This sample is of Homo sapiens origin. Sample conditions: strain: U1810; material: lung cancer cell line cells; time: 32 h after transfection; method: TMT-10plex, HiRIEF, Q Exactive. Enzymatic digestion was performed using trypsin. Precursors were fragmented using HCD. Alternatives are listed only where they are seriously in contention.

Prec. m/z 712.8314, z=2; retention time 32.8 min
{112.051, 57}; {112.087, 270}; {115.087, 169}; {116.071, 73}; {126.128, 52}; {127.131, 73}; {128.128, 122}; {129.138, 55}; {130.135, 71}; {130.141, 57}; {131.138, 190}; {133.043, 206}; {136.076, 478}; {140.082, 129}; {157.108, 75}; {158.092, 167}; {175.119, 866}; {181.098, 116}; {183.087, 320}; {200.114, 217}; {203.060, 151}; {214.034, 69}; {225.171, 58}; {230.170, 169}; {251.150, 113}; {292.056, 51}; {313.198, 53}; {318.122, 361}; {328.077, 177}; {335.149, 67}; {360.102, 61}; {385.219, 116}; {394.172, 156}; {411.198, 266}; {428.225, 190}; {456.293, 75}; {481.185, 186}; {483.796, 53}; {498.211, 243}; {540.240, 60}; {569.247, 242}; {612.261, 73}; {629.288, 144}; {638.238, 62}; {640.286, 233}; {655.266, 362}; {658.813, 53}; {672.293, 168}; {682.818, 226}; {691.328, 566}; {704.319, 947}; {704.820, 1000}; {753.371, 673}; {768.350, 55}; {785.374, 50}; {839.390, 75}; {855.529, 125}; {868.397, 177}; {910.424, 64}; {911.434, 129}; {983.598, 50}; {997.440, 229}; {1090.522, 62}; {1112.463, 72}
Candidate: [+43.0058]-RLDEDLAAYC[+57.0215]R, near certain
Mods: carbamylation on the N-terminus and carbamidomethylation on C10 | Calculated mass: 1423.6514 Da | Explained intensity: 67% | Bonds covered: 10 of 10 | Protein: 2',3'-cyclic-nucleotide 3'-phosphodiesterase (CNP, P09543) | Protein positions: 102-112 | Organism: Homo sapiens | Stretches of unproven order: none
Assignments: 175.119 = y1; 335.149 = y2; 498.211 = y3; 569.247 = y4; 640.286 = y5; 753.371 = y6; 868.397 = y7; 997.440 = y8; 1112.463 = y9; 200.114 = b1; 313.198 = b2; 428.225 = b3; 672.293 = b5; 785.374 = b6; 1090.522 = b9; 157.108 = y1-H2O; 158.092 = y1-NH3; 318.122 = y2-NH3; 481.185 = y3-NH3; 411.198 = b3-NH3; 540.240 = b4-NH3; 655.266 = b5-NH3; 768.350 = b6-NH3; 839.390 = b7-NH3; 910.424 = b8-NH3; 704.319 = precursor-NH3²⁺; 360.102 = int. DED; 112.087 = immonium R-NH3; 133.043 = immonium C(cam); 136.076 = immonium Y; 704.820 = precursor-NH3²⁺+i